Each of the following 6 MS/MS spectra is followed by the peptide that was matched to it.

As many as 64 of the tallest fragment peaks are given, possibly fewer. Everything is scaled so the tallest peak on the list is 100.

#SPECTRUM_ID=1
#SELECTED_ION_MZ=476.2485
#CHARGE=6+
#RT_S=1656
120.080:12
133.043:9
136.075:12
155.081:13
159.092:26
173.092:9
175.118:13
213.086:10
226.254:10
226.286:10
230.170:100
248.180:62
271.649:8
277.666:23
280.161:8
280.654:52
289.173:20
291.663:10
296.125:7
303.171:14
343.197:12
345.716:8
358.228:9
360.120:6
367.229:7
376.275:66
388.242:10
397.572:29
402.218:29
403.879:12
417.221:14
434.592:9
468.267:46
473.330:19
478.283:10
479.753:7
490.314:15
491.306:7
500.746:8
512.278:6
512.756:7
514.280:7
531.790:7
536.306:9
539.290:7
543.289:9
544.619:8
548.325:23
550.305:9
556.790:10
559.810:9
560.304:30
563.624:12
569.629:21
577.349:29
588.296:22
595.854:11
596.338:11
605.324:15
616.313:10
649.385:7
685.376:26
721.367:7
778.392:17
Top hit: [+229.1629]-HTHIDK[+229.1629]PDC[+57.0215]SGPPM[+15.9949]DISNK[+229.1629] [0.99]
Bonds covered: 10 of 18 | Protein: Transmembrane 9 superfamily member 2 (TM9SF2, Q99805) | Protein positions: 242-260 | Residues whose order the peaks leave open: T2-H3, I4-D5, P7-D8, C9-G11, P12-D15
Fragment matches:
- tag ion, 230.17
- y(1), 376.28
- b(8)³⁺, 468.27
- y(3), 577.35
- b(6)³⁺, 397.57
- b(11)³⁺, 569.63
- y(2), 490.31
- b(3), 605.32
- b(3)²⁺, 303.17
- b(5)²⁺, 417.22
- b(6)²⁺, 595.85
- imm C(cam), 133.04
- y(4)²⁺, 345.72
- b(1), 367.23
- internal PM[+15.9949]D, 360.12

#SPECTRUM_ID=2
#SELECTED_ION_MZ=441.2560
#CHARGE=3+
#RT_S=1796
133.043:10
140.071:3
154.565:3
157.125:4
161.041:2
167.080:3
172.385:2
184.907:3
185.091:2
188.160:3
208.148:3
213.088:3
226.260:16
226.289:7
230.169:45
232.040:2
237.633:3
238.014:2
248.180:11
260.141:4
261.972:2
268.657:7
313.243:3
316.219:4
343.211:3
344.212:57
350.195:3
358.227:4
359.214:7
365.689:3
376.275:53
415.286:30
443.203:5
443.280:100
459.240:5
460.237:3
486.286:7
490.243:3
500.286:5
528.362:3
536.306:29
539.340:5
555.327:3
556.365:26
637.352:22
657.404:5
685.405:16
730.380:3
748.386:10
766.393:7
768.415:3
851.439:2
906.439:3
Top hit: [+229.1629]-NVIETC[+57.0215]K[+229.1629] [0.99]
Bonds covered: 6 of 6 | Protein: Sterol-4-alpha-carboxylate 3-dehydrogenase, decarboxylating (NSDHL, Q15738) | Protein positions: 127-133 | Residues whose order the peaks leave open: none
Fragment matches:
- b(2), 443.28
- b(1), 344.21
- y(1), 376.28
- tag ion, 230.17
- a(2), 415.29
- y(2), 536.31
- b(3), 556.37
- y(3), 637.35
- b(4), 685.41
- imm C(cam), 133.04
- y(4)-H2O, 748.39
- y(4), 766.39
- y(2)²⁺, 268.66
- b(3)-NH3, 539.34
- a(1), 316.22
- y(2)-NH3²⁺, 260.14

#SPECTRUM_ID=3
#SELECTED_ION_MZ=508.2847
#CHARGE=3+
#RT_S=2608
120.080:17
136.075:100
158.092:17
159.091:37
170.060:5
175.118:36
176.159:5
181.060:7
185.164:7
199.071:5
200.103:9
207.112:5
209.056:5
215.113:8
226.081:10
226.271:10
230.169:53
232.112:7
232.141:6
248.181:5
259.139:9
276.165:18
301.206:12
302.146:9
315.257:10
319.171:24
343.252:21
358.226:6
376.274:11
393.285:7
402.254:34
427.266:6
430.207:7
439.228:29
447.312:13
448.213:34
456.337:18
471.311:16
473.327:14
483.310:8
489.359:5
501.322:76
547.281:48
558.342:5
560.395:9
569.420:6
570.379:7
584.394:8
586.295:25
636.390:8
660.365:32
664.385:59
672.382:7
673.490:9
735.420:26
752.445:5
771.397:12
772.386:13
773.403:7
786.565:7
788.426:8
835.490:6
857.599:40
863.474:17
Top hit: [+229.1629]-ATVYAQLVESGR [0.99]
Bonds covered: 11 of 11 | Protein: Protein arginine N-methyltransferase 7 (PRMT7, Q9NVM4) | Protein positions: 178-189 | Residues whose order the peaks leave open: none
Fragment matches:
- imm Y, 136.08
- b(3), 501.32
- b(4), 664.39
- tag ion, 230.17
- y(5), 547.28
- y(1), 175.12
- b(2), 402.25
- y(4), 448.21
- y(6), 660.37
- b(5), 735.42
- y(3), 319.17
- y(1)-NH3, 158.09
- b(6), 863.47
- a(3), 473.33
- y(7)-NH3, 771.40
- b(1), 301.21
- y(3)-NH3, 302.15
- internal AQ, 200.10
- a(4), 636.39
- b(3)-H2O, 483.31
- y(7), 788.43
- y(2)-NH3, 215.11
- y(4)-H2O, 430.21
- y(2), 232.14
- a(6), 835.49

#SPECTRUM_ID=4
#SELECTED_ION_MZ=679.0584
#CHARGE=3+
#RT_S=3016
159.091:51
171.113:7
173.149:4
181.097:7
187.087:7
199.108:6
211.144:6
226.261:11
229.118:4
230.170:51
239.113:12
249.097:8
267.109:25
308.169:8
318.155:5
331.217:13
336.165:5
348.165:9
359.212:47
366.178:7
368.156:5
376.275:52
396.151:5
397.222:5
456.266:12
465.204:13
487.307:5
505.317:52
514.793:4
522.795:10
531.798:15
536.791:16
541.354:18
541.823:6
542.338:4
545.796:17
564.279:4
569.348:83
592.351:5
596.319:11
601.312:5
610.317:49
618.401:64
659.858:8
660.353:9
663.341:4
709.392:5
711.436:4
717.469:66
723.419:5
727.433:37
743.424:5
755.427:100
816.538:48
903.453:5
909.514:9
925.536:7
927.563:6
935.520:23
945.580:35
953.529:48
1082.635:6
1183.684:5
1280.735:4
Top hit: [+229.1629]-EPLWPTHEVVLEK[+229.1629] [0.99]
Bonds covered: 12 of 12 | Protein: Bromodomain adjacent to zinc finger domain protein 2A (BAZ2A, Q9UIF9) | Protein positions: 1604-1616 | Residues whose order the peaks leave open: none
Fragment matches:
- b(4), 755.43
- b(3), 569.35
- y(4), 717.47
- y(3), 618.40
- y(1), 376.28
- y(2), 505.32
- tag ion, 230.17
- imm W, 159.09
- b(8)²⁺, 610.32
- b(6), 953.53
- y(5), 816.54
- b(1), 359.21
- a(4), 727.43
- y(6), 945.58
- internal HE, 267.11
- b(6)-H2O, 935.52
- a(3), 541.35
- b(7)²⁺, 545.80
- b(7)-H2O²⁺, 536.79
- a(1), 331.22
- internal TH, 239.11
- b(2), 456.27
- internal HEV-H2O, 348.17
- b(9)²⁺, 659.86
- internal HE-H2O, 249.10
- internal PT-CO, 171.11
- a(6), 925.54
- internal PT-H2O, 181.10
- internal HEV, 366.18
- y(6)-H2O, 927.56
- y(7)²⁺, 541.82
- internal PT, 199.11
- y(7), 1082.64
- internal PL, 211.14
- y(8), 1183.68
- y(8)²⁺, 592.35
- b(8)-H2O²⁺, 601.31
- internal PLW, 397.22
- internal PTH, 336.17
- b(10)²⁺, 709.39
- internal PTH-H2O, 318.16
- y(2)-H2O, 487.31
- internal THE, 368.16
- y(9), 1280.74
- internal PTHEV, 564.28
- internal EV, 229.12
- internal PTHEVV, 663.34

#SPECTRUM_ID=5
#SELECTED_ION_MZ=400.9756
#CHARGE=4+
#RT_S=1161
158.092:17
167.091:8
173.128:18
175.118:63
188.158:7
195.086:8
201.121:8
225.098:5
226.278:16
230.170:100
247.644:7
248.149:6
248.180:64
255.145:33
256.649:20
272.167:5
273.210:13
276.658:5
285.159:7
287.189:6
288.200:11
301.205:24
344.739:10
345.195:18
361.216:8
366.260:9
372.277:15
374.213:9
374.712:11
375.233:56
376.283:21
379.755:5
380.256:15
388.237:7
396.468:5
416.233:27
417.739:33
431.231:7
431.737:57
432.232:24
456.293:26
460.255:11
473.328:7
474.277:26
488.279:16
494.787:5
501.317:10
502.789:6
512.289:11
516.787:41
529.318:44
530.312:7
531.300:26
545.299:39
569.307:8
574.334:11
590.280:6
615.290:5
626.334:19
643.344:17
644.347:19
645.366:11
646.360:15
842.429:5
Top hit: [+229.1629]-ISSSDLSLGHVTR [0.90]
Bonds covered: 4 of 12 | Protein: Sedoheptulokinase (SHPK, Q9UHJ6) | Protein positions: 388-400 | Residues whose order the peaks leave open: I1-L8, V11-T12
Fragment matches:
- tag ion, 230.17
- y(1), 175.12
- y(3), 375.23
- y(4)²⁺, 256.65
- y(1)-NH3, 158.09
- y(4), 512.29
- y(5), 569.31
- y(5)²⁺, 285.16
- y(4)-H2O²⁺, 247.64
- precursor-H2O⁴⁺, 396.47

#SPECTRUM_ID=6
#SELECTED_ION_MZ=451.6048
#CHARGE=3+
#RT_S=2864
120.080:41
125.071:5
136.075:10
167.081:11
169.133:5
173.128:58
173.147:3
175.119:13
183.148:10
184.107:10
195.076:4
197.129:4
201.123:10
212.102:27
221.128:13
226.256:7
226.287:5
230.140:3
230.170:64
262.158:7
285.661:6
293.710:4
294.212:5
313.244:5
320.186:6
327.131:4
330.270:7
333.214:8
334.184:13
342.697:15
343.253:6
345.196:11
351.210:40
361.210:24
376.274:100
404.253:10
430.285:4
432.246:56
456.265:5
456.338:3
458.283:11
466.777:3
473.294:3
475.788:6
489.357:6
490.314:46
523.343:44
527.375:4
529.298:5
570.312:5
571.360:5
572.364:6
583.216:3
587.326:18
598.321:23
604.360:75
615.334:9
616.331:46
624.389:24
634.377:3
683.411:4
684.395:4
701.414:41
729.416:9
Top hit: [+229.1629]-MAPSLTFK[+229.1629] [0.99]
Bonds covered: 7 of 7 | Protein: Neurofibromin (NF1, P21359) | Protein positions: 462-469 | Residues whose order the peaks leave open: none
Fragment matches:
- y(1), 376.27
- tag ion, 230.17
- b(2), 432.25
- b(4), 616.33
- y(2), 523.34
- imm F, 120.08
- a(5), 701.41
- b(1), 361.21
- y(3), 624.39
- b(4)-H2O, 598.32
- a(2), 404.25
- b(5), 729.42
- a(1), 333.21
- b(3), 529.30

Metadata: The sample is from Homo sapiens. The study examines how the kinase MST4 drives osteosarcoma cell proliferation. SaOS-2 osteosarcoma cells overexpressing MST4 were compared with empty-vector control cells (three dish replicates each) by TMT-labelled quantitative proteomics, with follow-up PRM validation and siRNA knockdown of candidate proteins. Sample conditions: strain: SaOS-2; material: osteosarcoma cells; tmt mix: MST4 overexpression and empty vector control, three replicates each. The peptides come from proteins digested with trypsin. Recorded with HCD fragmentation (instrument: Orbitrap Fusion).